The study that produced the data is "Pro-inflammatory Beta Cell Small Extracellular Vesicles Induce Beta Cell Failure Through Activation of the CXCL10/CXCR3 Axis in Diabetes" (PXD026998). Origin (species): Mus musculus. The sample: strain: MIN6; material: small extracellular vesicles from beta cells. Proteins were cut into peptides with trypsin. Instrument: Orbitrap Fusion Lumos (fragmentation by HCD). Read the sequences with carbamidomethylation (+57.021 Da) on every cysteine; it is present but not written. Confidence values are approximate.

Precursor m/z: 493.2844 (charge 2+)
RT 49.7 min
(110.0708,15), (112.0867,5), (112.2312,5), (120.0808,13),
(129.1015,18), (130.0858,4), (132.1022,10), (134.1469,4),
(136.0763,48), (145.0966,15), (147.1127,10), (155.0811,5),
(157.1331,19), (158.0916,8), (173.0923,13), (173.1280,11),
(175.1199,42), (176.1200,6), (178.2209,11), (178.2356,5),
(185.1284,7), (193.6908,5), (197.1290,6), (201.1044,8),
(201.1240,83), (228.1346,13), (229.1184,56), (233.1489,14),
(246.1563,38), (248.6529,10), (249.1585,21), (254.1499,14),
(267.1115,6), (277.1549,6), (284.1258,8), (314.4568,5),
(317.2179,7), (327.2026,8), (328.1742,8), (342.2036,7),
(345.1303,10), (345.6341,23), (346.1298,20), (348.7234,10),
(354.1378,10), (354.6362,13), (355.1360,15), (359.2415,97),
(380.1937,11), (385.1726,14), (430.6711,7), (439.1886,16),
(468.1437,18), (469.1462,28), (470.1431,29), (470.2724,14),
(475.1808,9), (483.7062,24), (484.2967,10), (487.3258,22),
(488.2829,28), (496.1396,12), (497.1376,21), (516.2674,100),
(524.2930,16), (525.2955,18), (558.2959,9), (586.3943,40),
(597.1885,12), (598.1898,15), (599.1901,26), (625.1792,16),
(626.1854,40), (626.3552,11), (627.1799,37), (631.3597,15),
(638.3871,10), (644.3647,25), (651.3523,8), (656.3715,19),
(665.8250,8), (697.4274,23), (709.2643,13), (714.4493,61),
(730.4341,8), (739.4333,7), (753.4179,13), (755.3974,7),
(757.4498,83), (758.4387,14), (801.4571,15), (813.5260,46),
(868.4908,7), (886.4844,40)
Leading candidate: VELKPGETL
Conf.: confident
Mods: none
Mass error: +5.2 ppm
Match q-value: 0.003
From protein: Complement C3 (C3, Q2UVX4)
Location: 461-469
Species: Bos taurus
Specificity: one end was not made by the enzyme
Stretches of unproven order: P5-E7
Fragment assignments: 132.1022 y1, 201.1240 a2, 229.1184 b2, 233.1489 y2, 284.1258 internal PGE, 342.2036 b3, 385.1726 internal PGET, 516.2674 y5, 626.3552 y6-H2O, 644.3647 y6, 739.4333 y7-H2O, 753.4179 b7, 757.4498 y7, 868.4908 y8-H2O, 886.4844 y8